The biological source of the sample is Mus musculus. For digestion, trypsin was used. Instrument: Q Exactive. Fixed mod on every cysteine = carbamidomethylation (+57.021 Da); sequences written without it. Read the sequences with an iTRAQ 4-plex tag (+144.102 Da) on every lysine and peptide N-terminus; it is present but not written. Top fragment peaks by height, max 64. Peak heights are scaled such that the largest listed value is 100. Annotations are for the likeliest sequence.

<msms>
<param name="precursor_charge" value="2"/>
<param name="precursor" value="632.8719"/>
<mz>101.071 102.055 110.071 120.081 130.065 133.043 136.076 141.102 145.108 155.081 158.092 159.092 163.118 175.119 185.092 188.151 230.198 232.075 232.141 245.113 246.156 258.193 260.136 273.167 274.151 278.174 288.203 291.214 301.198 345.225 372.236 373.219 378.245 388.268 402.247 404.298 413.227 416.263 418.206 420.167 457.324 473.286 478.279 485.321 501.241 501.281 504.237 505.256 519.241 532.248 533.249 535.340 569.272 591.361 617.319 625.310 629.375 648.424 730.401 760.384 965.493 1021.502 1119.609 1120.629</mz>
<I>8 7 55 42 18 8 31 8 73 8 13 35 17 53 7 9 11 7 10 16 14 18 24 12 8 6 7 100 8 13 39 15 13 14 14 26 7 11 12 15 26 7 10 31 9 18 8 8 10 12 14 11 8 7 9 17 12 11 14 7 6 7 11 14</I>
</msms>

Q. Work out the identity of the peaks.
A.
291.214 → y1 +K
404.298 → y2 +I
535.340 → y3 +M
648.424 → y4 +L
273.167 → b1 +Q
504.237 → b3 +AC
617.319 → b4 +I
730.401 → b5 +L
101.071 → Q immonium
133.043 → C(cam) immonium
145.108 → intact tag

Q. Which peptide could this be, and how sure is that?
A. QACILMIK
Assignment confidence: 99%

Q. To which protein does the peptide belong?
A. Myosin-11 (Myh11, O08638), residues 745 to 752.

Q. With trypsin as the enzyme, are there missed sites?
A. It has none.

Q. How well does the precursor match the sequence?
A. The theoretical value, m/z 632.8716, yields a relative error of +0.5 ppm.

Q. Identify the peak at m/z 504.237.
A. m/z 504.237 is assigned as b3, that is, the first 3 residues (QAC), charge 1+.